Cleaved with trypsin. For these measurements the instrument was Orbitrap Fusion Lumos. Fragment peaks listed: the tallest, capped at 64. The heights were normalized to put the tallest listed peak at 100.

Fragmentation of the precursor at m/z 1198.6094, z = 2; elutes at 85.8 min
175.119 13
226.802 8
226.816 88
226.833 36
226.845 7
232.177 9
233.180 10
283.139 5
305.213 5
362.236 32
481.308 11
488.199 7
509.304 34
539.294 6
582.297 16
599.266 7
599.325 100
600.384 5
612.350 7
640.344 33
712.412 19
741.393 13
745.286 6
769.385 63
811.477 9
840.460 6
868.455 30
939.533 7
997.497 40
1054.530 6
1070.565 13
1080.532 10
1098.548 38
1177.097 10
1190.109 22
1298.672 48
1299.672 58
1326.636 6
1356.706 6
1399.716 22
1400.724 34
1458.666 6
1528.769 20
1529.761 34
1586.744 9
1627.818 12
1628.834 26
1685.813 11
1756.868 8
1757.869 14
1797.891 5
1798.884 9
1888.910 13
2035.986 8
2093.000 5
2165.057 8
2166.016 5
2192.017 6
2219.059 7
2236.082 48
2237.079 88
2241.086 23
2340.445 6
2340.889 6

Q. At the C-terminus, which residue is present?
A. The residue is arginine (R).

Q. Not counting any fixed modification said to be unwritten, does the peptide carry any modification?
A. Yes. Modification list: a TMTpro tag on the N-terminus.

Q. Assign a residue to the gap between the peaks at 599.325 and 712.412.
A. Spacing 113.087 -> leucine or isoleucine (L/I), residue mass 113.084.

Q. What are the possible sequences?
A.
1. (+304.21)-GFMEVETPMMQVIPGGAAAR - 99%

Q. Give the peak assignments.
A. {"175.12": "y1", "283.14": "int PGGA", "305.21": "intact tag", "362.24": "b1", "481.31": "a2", "488.20": "int PMMQ", "509.30": "b2", "582.30": "y7-17", "599.33": "y7", "612.35": "a3", "640.34": "b3", "712.41": "y8", "741.39": "a4", "769.39": "b4", "811.48": "y9", "840.46": "a5", "868.46": "b5", "939.53": "y10", "997.50": "b6", "1080.53": "b7-18", "1098.55": "b7", "1298.67": "y13", "1299.67": "y13 iso1", "1326.64": "b9", "1399.72": "y14", "1400.72": "y14 iso1", "1528.77": "y15", "1529.76": "y15 iso1", "1627.82": "y16", "1756.87": "y17", "1757.87": "y17 iso1", "1797.89": "b13", "1798.88": "b13 iso1"}

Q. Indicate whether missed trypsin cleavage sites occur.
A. No missed sites.

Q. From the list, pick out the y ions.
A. y1, y7, y8, y9, y10, y13, y14, y15, y16 and y17.

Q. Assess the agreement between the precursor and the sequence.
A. m/z (calc) = 1198.6084; error = +0.8 ppm.

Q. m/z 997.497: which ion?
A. Ion: b6. m/z: 997.497. Corresponds to the first 6 residues (GFMEVE), charge 1+.